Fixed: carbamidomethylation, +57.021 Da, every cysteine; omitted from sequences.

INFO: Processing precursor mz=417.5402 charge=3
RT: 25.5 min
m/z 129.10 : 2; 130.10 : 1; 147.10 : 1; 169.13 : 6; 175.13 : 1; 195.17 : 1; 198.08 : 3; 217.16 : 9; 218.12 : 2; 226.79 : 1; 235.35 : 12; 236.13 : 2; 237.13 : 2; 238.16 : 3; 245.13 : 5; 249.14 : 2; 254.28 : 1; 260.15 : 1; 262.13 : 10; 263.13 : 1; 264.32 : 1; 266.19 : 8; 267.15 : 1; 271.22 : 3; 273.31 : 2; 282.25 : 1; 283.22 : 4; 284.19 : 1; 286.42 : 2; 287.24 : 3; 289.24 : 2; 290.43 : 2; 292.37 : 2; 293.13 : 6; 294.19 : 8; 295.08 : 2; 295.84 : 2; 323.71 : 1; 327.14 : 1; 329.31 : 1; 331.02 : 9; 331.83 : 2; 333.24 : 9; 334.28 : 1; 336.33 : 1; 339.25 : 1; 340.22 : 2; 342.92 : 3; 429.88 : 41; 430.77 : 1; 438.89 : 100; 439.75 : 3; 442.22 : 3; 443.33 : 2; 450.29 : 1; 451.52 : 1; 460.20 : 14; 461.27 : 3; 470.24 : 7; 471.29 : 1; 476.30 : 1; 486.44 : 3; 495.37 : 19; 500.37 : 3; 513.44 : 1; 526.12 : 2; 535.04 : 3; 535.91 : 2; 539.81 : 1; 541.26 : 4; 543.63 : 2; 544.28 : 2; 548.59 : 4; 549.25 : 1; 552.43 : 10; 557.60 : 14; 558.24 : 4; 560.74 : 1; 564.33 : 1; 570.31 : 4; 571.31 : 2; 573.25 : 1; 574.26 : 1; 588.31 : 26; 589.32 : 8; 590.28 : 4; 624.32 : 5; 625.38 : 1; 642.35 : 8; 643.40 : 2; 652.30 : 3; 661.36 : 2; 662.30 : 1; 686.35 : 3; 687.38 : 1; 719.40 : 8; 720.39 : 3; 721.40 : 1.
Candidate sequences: {"M[Oxidation]NLPHTAHASR": "99%"}
Molecular formula: C51H83N19O16S
Theoretical neutral mass: 1249.5986 Da
Mass error: +0.1 ppm
Bond coverage: 6 of 10
Protein match: Putative PmbA-related protein (Q9AG91)
Order not shown by the fragments: N2-L3, P4-H5, A9-R11
Peak assignments:
mz,ion
262.13,y2 or b2
271.22,y5++
333.24,y3
429.88,y8-H2O++
438.89,y8++
460.20,b8++
470.24,y4
471.29,y4 iso1
495.37,b9++ or y9++
541.26,y5
552.43,y10++
642.35,y6
643.40,y6 iso1

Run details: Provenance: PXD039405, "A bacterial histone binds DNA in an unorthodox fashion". Sample conditions: organism: Bdellovibrio bacteriovorus; material: cells; extract: sucrose gradient top fraction (soluble cytosolic proteins); method: LTQ Orbitrap Velos, CID, 120 min stepped gradient. Protease used: trypsin. How were the ions fragmented? By CID. Expect fragment mass errors of up to 0.5 m/z.